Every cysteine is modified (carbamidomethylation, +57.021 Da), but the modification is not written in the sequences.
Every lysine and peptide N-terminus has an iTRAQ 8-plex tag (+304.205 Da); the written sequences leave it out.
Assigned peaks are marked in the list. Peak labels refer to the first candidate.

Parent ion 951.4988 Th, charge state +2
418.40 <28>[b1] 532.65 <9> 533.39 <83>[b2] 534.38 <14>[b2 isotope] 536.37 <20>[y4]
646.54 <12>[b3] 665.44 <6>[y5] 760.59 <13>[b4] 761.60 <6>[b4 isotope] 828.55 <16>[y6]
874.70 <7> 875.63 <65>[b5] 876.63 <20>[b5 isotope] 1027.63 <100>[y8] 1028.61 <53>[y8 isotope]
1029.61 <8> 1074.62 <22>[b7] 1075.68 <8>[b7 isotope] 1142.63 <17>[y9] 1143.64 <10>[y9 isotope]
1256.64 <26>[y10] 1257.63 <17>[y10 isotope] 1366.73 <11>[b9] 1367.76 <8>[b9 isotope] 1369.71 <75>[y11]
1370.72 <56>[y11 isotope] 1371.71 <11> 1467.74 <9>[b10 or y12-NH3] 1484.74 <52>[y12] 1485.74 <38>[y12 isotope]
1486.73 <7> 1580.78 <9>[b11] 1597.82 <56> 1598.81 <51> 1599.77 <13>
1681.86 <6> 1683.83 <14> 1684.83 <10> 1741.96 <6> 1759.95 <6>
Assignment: LDLNDAQYETLFR - 0.99
Modifications: only the fixed ones
Formula: C78[13C]7H132N21[15N]O27
Calculated monoisotopic mass: 1900.9837 Da
Mass error: -0.4 ppm
Bonds covered: 9 of 12
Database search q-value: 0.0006
Source protein: Gamma-glutamyl hydrolase (Ggh, Q62867)
Location: 75-87
Neutral mass: 1900.983 Da
Order taken from the database: A6-Q7, T10-L11, F12-R13

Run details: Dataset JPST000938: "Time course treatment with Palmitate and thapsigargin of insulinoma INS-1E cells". Biological source: Rattus rattus. The sample: material: INS-1E insulinoma cells; strain: INS-1E. Proteins were subjected to digestion with trypsin. Acquisition details: instrument LTQ Orbitrap Velos, fragmentation CID. The fragment scans are low resolution (about ±0.5 m/z).